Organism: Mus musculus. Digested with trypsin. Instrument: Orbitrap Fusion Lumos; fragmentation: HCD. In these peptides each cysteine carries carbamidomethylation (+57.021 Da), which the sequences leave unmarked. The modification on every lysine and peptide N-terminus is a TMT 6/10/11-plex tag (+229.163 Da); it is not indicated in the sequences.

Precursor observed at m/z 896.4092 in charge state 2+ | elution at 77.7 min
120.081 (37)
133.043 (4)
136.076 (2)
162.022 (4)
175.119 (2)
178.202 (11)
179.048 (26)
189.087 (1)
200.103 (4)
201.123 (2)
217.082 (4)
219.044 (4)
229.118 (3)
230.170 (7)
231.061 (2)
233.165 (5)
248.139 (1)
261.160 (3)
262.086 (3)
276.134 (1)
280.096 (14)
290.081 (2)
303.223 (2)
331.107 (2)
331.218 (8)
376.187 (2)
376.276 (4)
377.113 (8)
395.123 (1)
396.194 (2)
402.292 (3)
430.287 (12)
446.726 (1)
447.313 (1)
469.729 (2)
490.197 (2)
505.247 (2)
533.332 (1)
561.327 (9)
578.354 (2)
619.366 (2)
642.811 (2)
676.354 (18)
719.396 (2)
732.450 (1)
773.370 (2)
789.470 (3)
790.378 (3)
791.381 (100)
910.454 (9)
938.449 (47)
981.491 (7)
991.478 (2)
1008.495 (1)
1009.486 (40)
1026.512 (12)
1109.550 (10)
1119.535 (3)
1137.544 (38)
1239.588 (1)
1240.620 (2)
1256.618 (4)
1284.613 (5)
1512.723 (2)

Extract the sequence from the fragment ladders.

The precursor m/z of 896.4092 at charge 2+ translates to a neutral mass of 1790.804 Da.

y ladder from the C-terminus, baseline water + proton = 19.018:
y1 179.048: +160.030 = C(+57.02)
y2 280.096: +101.048 = T
y3 395.123: +115.027 = D
From the end of the y ladder to the whole peptide (MH+): 1396.69 = a gap of unknown composition

From a start of one proton (1.007), the b ions read from the N-terminal end:
b1 331.218: +330.211 = T with the terminal +229.16
b2 430.287: +99.069 = V
b3 561.327: +131.040 = M
b4 676.354: +115.027 = D
b5 791.381: +115.027 = D
b6 938.449: +147.068 = F
b7 1009.486: +71.037 = A
b8 1137.544: +128.058 = Q
b9 1284.613: +147.069 = F
b11 1512.723: +228.110 = tentatively D + L/I, or E + V, or M + P, order unknown
End of the b ladder to MH+ - H2O: 261.08 = tentatively C(+57.02) + T, or M(+15.99) + N, order unknown

Across the two ladders, b 1284.613 to the complement of y 395.123: 113.08 = L/I

The matched peptide is TVMDDFAQFLDTC, calculated mass 1790.806 Da. Telling L from I takes more than these masses.

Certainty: 0.99
Annotated peaks:
ion	m/z
immonium F	120.081
immonium C(cam)	133.043
y(1)	179.048
internal DT-CO	189.087
internal AQ	200.103
internal LD-CO	201.123
internal DT	217.082
internal LD	229.118
tag ion	230.170
internal DD	231.061
internal FL-CO	233.165
internal QF-CO	248.139
internal FL	261.160
y(2)-H2O	262.086
internal QF	276.134
y(2)	280.096
a(1)	303.223
b(1)	331.218
internal FLD	376.187
y(3)-H2O	377.113
y(3)	395.123
a(2)	402.292
b(2)	430.287
y(4)-H2O	490.197
a(3)	533.332
b(3)	561.327
b(4)	676.354
b(5)-H2O	773.370
b(5)	791.381
a(6)	910.454
b(6)	938.449
a(7)	981.491
b(7)-H2O	991.478
b(7)	1009.486
a(8)	1109.550
b(8)-H2O	1119.535
b(8)	1137.544
a(9)	1256.618
b(9)	1284.613
b(11)	1512.723